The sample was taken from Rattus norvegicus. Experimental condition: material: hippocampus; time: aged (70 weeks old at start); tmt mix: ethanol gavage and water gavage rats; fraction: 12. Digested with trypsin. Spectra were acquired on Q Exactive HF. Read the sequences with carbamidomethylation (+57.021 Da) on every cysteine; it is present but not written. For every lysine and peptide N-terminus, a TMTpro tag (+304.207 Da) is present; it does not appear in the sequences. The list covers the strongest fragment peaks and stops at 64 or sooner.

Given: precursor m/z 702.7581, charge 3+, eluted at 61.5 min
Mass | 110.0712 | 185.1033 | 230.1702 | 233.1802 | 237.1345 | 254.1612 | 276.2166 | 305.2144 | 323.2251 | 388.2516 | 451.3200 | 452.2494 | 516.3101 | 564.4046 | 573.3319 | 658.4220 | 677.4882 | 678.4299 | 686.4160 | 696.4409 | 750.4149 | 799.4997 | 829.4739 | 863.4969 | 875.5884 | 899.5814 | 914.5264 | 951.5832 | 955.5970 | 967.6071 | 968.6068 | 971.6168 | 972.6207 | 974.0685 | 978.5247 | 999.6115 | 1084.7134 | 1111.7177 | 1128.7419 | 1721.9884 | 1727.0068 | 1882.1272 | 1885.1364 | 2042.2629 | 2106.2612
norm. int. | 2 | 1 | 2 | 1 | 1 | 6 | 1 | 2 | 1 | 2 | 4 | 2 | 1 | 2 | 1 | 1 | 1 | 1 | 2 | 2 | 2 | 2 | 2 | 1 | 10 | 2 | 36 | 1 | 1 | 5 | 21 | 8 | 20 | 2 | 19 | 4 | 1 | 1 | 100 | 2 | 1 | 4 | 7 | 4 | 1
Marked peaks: 254.1612 = int PR, 305.2144 = cleaved tag, 451.3200 = y1, 452.2494 = b1, 516.3101 = b2-CH4SO, 564.4046 = y2, 573.3319 = b3-CH4SO, 677.4882 = y3, 678.4299 = int PRPTII, 686.4160 = b4-CH4SO, 750.4149 = b4, 799.4997 = b5-CH4SO, 863.4969 = b5, 875.5884 = y5, 914.5264 = b6-CH4SO, 978.5247 = b6, 1111.7177 = y7-NH3, 1128.7419 = y7, 2106.2612 = prec
Best hit: M[Oxidation]QGILDPRPTIIK (0.99)
Modified residues: oxidation on M1 | Formula: C82[13C]14H166N20[15N]4O25S | Theoretical neutral mass: 2105.2528 Da | Mass error: -0.1 ppm | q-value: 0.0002 | Protein: Gephyrin (Gphn, Q03555) | Residues the ladder does not order: Q2-I4, P7-R8, P9-T10